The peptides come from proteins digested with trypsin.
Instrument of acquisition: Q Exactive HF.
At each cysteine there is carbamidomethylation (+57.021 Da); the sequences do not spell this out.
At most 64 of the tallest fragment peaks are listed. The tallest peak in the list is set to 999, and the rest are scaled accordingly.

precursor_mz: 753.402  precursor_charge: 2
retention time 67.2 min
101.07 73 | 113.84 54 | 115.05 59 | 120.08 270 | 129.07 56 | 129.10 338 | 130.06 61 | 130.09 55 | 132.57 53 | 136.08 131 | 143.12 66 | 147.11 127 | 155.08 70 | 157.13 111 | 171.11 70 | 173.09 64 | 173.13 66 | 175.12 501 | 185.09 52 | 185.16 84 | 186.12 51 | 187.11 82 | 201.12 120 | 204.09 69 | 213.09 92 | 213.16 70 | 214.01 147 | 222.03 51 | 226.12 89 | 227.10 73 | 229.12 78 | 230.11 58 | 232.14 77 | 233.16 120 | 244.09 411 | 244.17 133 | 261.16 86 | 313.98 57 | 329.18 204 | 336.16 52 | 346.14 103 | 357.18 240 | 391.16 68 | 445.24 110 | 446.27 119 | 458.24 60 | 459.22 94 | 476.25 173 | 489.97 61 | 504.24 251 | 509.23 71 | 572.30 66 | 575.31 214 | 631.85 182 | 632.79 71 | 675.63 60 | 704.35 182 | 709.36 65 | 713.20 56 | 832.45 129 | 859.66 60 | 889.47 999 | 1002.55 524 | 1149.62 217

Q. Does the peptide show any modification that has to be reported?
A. None.

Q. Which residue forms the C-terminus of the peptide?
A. R (arginine).

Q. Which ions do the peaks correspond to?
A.
* 175.12 = y(1)
* 446.27 = y(4)
* 575.31 = y(5)
* 704.35 = y(6)
* 832.45 = y(7)
* 889.47 = y(8)
* 445.24 = y(8)^2
* 1002.55 = y(9)
* 1149.62 = y(10)
* 631.85 = y(11)^2
* 129.07 = b(2)
* 244.09 = b(3)
* 357.18 = b(4)
* 504.24 = b(5)
* 709.36 = y(13)-NH3^2
* 101.07 = a(2)
* 329.18 = a(4)
* 476.25 = a(5)
* 143.12 = internal-IG-CO
* 171.11 = internal-IG
* 173.13 = internal-SL-CO
* 186.12 = internal-GK
* 201.12 = internal-SL
* 229.12 = internal-DL
* 233.16 = internal-LF-CO
* 261.16 = internal-LF
* 120.08 = immonium F

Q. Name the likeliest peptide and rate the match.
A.
1) AGDLFIGKEEASLR 99%

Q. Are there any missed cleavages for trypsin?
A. 1 skipped, after K8.

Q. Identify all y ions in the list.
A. y1, y4, y5, y6, y7, y8, y9, y10 and y11.

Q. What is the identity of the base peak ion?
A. The signal at m/z 889.47 is annotated y(8): the last 8 residues (GKEEASLR), charge 1+.